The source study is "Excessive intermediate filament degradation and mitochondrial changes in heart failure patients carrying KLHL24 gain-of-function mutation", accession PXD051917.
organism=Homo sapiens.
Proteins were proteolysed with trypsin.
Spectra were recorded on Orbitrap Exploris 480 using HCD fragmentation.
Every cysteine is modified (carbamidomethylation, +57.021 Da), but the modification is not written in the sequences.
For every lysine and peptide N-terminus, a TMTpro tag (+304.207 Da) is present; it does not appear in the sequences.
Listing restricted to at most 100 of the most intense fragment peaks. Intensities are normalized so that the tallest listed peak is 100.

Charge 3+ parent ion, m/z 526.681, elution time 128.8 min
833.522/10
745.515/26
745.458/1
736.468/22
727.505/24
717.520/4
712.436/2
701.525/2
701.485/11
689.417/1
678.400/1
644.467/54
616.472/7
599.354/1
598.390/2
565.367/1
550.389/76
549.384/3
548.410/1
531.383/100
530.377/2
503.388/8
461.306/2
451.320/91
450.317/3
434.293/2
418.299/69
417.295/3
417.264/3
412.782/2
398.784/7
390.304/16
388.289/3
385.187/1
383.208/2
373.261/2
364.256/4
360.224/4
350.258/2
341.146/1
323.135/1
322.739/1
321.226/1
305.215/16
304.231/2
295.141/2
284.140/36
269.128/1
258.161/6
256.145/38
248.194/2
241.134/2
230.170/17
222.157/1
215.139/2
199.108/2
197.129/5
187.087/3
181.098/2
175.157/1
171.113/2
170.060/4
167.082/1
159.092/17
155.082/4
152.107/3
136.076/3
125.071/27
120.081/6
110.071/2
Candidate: LLLTPWVK
Conf.: 99%
Molecular formula: C65[13C]14H130N12[15N]4O16; Theoretical neutral mass: 1577.0202 Da; Matched intensity: 81%; Cleavages seen: 7 of 7; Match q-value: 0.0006; Source protein: Eukaryotic translation initiation factor 3 subunit A (EIF3A, Q14152); Measured neutral mass: 1577.021 Da; Order not shown by the fragments: none
What each peak is: 159.092 is imm(W); 171.113 is TP-CO internal; 181.098 is TP-H2O internal; 197.129 is LT-H2O internal; 199.108 is TP internal; 215.139 is LT internal; 256.145 is PW-CO internal; 284.140 is PW internal; 305.215 is cleaved tag; 360.224 is y3-NH3++; 383.208 is PWV internal; 385.187 is TPW internal; 390.304 is a1+; 417.264 is y4++; 418.299 is b1+; 434.293 is y1-NH3+; 451.320 is y1+; 503.388 is a2+; 531.383 is b2+; 550.389 is y2+; 616.472 is a3+; 644.467 is b3+; 717.520 is a4+; 727.505 is b4-H2O+; 736.468 is y3+; 745.515 is b4+; 833.522 is y4+